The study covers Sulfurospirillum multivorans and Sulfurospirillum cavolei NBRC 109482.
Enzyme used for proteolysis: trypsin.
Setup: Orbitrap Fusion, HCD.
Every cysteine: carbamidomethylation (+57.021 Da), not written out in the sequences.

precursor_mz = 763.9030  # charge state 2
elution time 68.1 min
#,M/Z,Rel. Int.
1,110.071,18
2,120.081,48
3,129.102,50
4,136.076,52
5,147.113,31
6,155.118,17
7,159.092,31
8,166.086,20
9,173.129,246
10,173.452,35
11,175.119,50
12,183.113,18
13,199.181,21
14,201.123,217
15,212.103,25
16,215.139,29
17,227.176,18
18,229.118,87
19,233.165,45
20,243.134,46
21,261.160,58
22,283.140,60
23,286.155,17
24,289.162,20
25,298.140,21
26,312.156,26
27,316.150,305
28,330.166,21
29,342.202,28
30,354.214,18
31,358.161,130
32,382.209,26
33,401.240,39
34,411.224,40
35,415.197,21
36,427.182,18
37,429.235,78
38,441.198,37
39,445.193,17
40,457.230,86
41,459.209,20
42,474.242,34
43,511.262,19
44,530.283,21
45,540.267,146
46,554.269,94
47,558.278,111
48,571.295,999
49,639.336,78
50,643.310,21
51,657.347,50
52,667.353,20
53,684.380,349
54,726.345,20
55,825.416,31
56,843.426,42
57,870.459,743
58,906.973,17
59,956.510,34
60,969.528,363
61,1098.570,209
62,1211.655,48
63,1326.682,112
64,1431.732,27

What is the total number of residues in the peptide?
Length: 13 residues.

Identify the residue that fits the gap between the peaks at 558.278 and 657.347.
Measured gap 99.069 versus residue mass 99.068: a match to valine (V).

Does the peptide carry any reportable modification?
No, nothing to report.

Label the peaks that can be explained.
y1 = 175.119, y2 = 289.162, y4 = 474.242, y5 = 571.295, y6 = 684.380, y7 = 870.459, y8 = 969.528, y9 = 1098.570, y10 = 1211.655, y11 = 1326.682, b2 = 201.123, b3 = 316.150, b4 = 429.235, b5 = 558.278, b6 = 657.347, b7 = 843.426, b8 = 956.510, y5-NH3 = 554.269, y6-NH3 = 667.353, b2-H2O = 183.113, b3-H2O = 298.140, b4-H2O = 411.224, b5-H2O = 540.267, b6-H2O = 639.336, b7-H2O = 825.416, a2 = 173.129, a4 = 401.240, a5 = 530.283, int LE-CO = 215.139, int DL = 229.118, int LE = 243.134, int PGQ = 283.140, int VW = 286.155, int LEV = 342.202, int DLE = 358.161, int EVW = 415.197, int VDLE = 457.230, imm W = 159.092

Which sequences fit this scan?
TVDLEVWLPGQNR
Chance of being right: 99%

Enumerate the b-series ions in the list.
b2, b3, b4, b5, b6, b7 and b8.